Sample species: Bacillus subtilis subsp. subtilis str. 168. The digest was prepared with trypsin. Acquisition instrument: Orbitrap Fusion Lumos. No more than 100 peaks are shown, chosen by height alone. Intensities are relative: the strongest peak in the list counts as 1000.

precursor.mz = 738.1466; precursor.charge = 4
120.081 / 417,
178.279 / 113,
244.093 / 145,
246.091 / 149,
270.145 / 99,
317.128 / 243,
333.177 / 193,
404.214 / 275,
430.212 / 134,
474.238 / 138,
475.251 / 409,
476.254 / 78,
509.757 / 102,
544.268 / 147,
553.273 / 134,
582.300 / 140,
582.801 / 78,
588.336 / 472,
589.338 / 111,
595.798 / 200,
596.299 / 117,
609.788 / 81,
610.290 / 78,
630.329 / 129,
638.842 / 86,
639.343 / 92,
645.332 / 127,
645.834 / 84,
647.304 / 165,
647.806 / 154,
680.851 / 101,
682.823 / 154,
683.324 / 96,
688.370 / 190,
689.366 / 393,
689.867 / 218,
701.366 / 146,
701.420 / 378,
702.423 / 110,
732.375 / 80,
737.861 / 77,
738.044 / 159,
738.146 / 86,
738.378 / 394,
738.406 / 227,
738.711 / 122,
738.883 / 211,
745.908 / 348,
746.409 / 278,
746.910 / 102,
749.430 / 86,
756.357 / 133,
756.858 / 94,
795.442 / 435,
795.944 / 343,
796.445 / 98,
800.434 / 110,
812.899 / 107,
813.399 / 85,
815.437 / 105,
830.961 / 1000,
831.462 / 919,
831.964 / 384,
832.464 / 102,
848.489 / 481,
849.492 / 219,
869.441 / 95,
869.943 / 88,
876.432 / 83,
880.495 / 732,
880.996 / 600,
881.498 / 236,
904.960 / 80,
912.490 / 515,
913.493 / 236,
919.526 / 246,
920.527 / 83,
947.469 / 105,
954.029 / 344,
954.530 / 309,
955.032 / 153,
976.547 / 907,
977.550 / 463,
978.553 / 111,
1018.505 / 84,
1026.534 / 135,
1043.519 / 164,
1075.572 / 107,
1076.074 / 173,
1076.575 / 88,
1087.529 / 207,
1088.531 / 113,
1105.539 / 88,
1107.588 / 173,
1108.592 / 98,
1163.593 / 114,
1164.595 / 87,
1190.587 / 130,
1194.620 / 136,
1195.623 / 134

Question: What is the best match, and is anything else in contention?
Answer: MNAISLAVDQFVAVLTIHNPPANALSSR
Confidence: 99%

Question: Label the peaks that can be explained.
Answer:
815.437 y8
912.490 y9
1026.534 y10
1163.593 y11
582.300 y11++
638.842 y12++
689.366 y13++
745.908 y14++
795.442 y15++
830.961 y16++
880.495 y17++
954.029 y18++
1075.572 y20++
246.091 b2
317.128 b3
430.212 b4
630.329 b6
701.366 b7
800.434 b8
1043.519 b10
1190.587 b11
680.851 y13-NH3++
1107.588 b21-H2O++
738.146 parent++++
244.093 int. DQ
120.081 imm F
582.801 y11++ 13C
639.343 y12++ 13C
689.867 y13++ 13C
746.409 y14++ 13C
746.910 y14++ 13C2
795.944 y15++ 13C
796.445 y15++ 13C2
831.462 y16++ 13C
831.964 y16++ 13C2
832.464 y16++ 13C3
880.996 y17++ 13C
881.498 y17++ 13C2
913.493 y9 13C
954.530 y18++ 13C
955.032 y18++ 13C2
1076.074 y20++ 13C
1076.575 y20++ 13C2
1164.595 y11 13C

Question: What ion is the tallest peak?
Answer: Peak m/z 830.961 -> y16++: the last 16 residues (AVLTIHNPPANALSSR), charge 2+.

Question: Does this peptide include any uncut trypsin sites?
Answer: No missed sites.

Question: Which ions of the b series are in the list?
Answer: b2, b3, b4, b6, b7, b8, b10 and b11.